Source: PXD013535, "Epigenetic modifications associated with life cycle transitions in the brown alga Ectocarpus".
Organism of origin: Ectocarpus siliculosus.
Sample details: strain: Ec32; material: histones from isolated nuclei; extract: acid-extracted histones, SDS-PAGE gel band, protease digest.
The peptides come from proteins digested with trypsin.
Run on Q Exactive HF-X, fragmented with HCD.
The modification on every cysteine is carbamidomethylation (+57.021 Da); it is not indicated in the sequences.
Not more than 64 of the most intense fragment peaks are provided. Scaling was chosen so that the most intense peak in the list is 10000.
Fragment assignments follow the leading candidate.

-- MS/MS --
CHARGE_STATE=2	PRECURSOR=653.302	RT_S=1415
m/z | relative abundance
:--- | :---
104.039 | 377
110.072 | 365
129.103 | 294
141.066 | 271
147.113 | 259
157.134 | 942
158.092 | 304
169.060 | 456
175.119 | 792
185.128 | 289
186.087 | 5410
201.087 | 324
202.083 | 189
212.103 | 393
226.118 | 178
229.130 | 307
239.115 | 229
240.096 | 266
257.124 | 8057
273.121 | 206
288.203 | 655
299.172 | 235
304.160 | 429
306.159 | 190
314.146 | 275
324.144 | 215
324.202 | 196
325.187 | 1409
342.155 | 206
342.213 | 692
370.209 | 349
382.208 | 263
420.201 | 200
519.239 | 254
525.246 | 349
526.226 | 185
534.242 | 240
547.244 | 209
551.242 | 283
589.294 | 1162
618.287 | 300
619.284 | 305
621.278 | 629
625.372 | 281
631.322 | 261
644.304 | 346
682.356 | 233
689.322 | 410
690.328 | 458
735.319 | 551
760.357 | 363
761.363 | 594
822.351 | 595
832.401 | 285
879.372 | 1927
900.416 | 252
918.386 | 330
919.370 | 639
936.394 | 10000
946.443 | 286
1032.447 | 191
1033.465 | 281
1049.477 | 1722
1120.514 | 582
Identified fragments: y1+ at 175.119; y2+ at 306.159; y3+ at 420.201; y4+ at 534.242; y5+ at 621.278; y6+ at 735.319; y7+ at 822.351; y8+ at 879.372; y9+ at 936.394; y10+ at 1049.477; y10++ at 525.246; y11+ at 1120.514; b2+ at 186.087; b3+ at 257.124; b4+ at 370.209; y9-H2O+ at 918.386; y9-NH3+ at 919.370; y10-NH3+ at 1032.447; b2-NH3+ at 169.060; b3-H2O+ at 239.115; b3-NH3+ at 240.096; a2+ at 158.092; a3+ at 229.130; a4+ at 342.213; AI-CO internal at 157.134; AI internal at 185.128; SN internal at 202.083; NAI internal at 299.172
Assignment: ANAIGGSNSNNMR
Probability: 99%
Formula: C49H84N20O20S; Monoisotopic mass: 1304.5891 Da; Bond coverage: 11 of 12; Taxon: Ectocarpus siliculosus; Neutral mass: 1304.589 Da; Residues the ladder does not order: A1-N2